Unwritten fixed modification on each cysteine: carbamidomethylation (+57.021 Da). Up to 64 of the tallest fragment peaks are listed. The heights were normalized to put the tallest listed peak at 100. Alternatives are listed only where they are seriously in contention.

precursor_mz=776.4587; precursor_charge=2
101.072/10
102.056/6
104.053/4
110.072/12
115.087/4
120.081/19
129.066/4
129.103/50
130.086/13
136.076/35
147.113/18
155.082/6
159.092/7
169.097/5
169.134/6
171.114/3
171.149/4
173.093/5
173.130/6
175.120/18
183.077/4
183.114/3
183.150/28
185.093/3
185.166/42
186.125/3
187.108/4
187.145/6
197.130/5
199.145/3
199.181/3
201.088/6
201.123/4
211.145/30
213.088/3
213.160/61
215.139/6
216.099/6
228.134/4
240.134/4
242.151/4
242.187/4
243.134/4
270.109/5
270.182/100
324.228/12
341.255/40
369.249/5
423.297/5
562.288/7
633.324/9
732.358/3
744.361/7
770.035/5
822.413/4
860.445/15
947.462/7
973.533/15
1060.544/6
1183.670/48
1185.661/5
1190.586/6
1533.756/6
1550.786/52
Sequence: VLGVPIIVQASQAEK
ID confidence: very strong, 99%
Mass error: -0.2 ppm
Explained intensity: 67%
Bond coverage: 8 of 14
Species: Homo sapiens
Order not shown by the fragments: V1-L2, P5-I6, V8-Q9, S11-E14
Matched peaks:
| m/z | ion |
|---|---|
| 270.182 | b(3) |
| 213.160 | b(2) |
| 129.103 | y(1)-H2O |
| 1183.670 | y(11) |
| 185.166 | a(2) |
| 341.255 | a(4) |
| 211.145 | internal PI |
| 183.150 | internal PI-CO |
| 147.113 | y(1) |
| 860.445 | y(8) |
| 973.533 | y(9) |
| 130.086 | y(1)-NH3 |
| 324.228 | internal PII |
| 101.072 | immonium Q |
| 633.324 | y(6) |
| 562.288 | y(5) |
| 744.361 | y(7)-NH3 |
| 169.134 | internal VP-CO |
| 216.099 | internal SQ |
| 102.056 | immonium E |
| 201.088 | internal AE |
| 369.249 | b(4) |
| 173.093 | internal AE-CO |
| 197.130 | internal VP |
| 423.297 | internal VPII |
| 228.134 | internal VQ |
| 183.077 | internal AE-H2O |
| 242.187 | a(3) |
| 171.114 | internal LG |

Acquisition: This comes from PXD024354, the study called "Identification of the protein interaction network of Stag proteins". The material is from Homo sapiens. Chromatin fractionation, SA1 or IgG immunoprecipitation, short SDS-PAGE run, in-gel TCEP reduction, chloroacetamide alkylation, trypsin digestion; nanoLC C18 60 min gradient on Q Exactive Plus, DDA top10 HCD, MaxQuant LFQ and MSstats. The protease used was trypsin. Note that fragments of known charge are reported as if singly charged.